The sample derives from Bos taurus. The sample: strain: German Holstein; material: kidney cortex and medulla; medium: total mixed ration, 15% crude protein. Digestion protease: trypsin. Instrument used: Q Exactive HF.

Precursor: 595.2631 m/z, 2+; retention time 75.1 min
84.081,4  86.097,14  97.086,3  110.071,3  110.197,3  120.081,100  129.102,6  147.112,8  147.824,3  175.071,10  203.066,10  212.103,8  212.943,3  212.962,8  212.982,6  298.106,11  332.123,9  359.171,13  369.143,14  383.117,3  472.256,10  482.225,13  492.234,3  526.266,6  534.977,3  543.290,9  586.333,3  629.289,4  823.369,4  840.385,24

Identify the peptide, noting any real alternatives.
DSFPNFLAC[Trioxidation]K [probable]

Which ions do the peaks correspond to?
84.081 → immonium K-NH3
86.097 → immonium L/I
120.081 → immonium F
129.102 → y1-H2O
147.112 → y1
175.071 → a2
203.066 → b2
212.103 → internal PN
298.106 → y2
332.123 → b3-H2O
359.171 → internal FPN
369.143 → y3
472.256 → internal PNFL
482.225 → y4
543.290 → internal PNFLA
629.289 → y5
823.369 → y7-NH3
840.385 → y7

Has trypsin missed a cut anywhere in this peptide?
There are none.

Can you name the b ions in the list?
b2.